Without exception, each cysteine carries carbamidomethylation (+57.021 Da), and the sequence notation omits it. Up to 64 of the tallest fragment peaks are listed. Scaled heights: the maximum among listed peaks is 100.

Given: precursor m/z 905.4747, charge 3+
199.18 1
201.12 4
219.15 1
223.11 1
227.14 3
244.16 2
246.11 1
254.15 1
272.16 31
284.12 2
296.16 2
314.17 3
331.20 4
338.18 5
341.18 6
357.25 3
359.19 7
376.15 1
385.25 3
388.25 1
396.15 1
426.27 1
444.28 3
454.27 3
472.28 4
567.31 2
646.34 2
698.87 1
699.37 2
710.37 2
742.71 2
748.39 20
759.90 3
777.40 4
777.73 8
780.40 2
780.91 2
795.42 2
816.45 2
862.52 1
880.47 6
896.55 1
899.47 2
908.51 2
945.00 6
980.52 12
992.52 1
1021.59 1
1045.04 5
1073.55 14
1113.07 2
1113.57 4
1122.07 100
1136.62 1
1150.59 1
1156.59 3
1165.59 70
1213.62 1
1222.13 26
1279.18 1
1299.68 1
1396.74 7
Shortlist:
* TGIISPGEAEQLVQGLEQIRQEYR | 0.99
Elemental formula: C117H192N34O40 | Precursor mass error: -0.5 ppm | Explained intensity: 77% | Backbone bonds with an ion: 14 of 23 | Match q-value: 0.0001 | Organism: Synechocystis sp. | Order not fixed by the main ion series: T1-I3, G15-E17, Q18-E22, Y23-R24
Marked peaks:
- y2, 338.18
- y7, 992.52
- y10++, 646.34
- y11++, 710.37
- y12++, 759.90
- y13++, 816.45
- y14++, 880.47
- y15++, 945.00
- y16++, 980.52
- y17++, 1045.04
- y18++, 1073.55
- y19++, 1122.07
- y20++, 1165.59
- y21++, 1222.13
- b3, 272.16
- b4, 385.25
- b5, 472.28
- y19-H2O++, 1113.07
- y19-NH3++, 1113.57
- y20-H2O++, 1156.59
- y21-NH3++, 1213.62
- b3-H2O, 254.15
- b5-H2O, 454.27
- a3, 244.16
- a4, 357.25
- a5, 444.28
- p-H2O+++, 899.47
- int IS, 201.12
- int PGE, 284.12

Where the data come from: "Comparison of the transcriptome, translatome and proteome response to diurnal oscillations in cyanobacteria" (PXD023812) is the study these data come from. Organism: Synechocystis sp. PCC 6803 substr. GT-I. Experimental condition: strain: PCC 6803 substrain GT-I; material: cells; medium: BG-11; setting: turbidostat photobioreactor, artificial day-night light regime, 7% CO2. The peptides result from digestion with trypsin. Spectra were acquired by HCD fragmentation; the instrument was Q Exactive HF.